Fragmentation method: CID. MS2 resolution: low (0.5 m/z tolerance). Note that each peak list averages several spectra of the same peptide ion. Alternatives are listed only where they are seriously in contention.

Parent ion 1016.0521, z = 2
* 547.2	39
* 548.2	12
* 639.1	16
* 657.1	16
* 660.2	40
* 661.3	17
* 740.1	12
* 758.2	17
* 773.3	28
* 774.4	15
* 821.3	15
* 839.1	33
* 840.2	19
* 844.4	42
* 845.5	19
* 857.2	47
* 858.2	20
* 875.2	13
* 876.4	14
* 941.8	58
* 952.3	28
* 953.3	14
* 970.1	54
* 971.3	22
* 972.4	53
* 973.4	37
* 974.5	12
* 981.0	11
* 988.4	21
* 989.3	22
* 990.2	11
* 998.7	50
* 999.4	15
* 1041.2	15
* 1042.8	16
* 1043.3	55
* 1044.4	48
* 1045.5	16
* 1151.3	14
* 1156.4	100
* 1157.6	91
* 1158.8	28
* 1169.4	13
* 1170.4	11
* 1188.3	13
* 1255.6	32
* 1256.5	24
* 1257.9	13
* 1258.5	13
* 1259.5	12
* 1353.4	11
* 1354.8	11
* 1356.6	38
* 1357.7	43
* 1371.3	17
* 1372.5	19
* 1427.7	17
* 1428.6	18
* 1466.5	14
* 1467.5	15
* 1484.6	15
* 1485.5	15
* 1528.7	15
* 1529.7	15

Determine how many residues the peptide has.
21 residues in total.

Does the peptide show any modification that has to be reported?
No reportable modification.

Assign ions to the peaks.
y5 (547.2), y6 (660.2), y7 (773.3), y8 (844.4), y9 (972.4), y10 (1043.3), y11 (1156.4), y12 (1255.6), y13 (1356.6), y14 (1427.7), y15 (1528.7), b10 (875.2), b11 (988.4), b14 (1258.5), b16 (1484.6), b8-18 (657.1), b9-18 (758.2), b10-18 (857.2), b13-18 (1169.4), y5 13C (548.2), y6 13C (661.3), y7 13C (774.4), y8 13C (845.5), b10-18 13C (858.2), y9 13C (973.4), y11 13C (1157.6), y12 13C (1256.5), b14 13C (1259.5), y14 13C (1428.6), b16 13C (1485.5), y15 13C (1529.7)

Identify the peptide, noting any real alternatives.
1. AGDGTTTATVLAQAIITEGLK | 99%

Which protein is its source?
Chaperonin GroEL (groEL, P0A6F5), residues 85 to 105.